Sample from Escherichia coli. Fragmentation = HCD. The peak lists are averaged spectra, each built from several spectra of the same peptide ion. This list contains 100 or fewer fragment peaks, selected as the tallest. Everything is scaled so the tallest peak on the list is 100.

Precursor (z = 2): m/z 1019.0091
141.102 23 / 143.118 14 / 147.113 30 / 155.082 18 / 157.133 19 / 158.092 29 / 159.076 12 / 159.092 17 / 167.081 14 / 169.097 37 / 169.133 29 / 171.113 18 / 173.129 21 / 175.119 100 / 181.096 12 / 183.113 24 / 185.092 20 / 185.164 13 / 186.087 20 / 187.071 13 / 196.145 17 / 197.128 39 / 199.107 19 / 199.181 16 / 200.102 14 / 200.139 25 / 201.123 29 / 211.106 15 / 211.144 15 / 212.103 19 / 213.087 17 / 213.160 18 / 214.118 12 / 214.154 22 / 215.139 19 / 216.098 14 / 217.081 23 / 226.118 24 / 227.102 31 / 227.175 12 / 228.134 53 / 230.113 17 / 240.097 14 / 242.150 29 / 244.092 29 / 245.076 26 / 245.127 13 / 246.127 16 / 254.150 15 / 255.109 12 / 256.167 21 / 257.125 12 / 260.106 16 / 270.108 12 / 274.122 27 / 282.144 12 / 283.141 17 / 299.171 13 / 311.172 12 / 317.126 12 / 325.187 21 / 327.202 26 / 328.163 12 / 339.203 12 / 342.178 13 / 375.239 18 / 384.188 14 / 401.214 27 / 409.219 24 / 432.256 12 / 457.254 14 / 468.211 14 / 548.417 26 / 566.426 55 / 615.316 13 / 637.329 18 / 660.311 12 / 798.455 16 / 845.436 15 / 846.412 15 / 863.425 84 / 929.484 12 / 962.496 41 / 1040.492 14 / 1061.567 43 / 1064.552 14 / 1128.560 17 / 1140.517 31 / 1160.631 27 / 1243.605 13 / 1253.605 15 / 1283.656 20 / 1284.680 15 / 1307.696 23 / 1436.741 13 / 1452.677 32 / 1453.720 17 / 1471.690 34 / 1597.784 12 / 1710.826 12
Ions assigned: y1 +R (175.119) | y3 +FS (409.219) | y5 +VE (637.329) | y7 +PE (863.425) | y8 +V (962.496) | y9 +V (1061.567) | y10 +V (1160.631) | y11 +F (1307.696) | y12 +E (1436.741) | y15 +GGC(cam) (1710.826) | b3 +AAI (256.167) | b4 +A (327.202) | y1-NH3 (158.092) | y2-NH3 (245.127) | int(AGG) (186.087) | int(IAG) (242.150) | int(IAGG) (299.171)
Match: AAIAGGC(cam)EFVVVPEVEFSR, probability 0.99
Chemical formula: C91H141N23O28S | Explained intensity: 25% | From protein: ATP-dependent 6-phosphofructokinase isozyme 1 (pfkA, P0A796)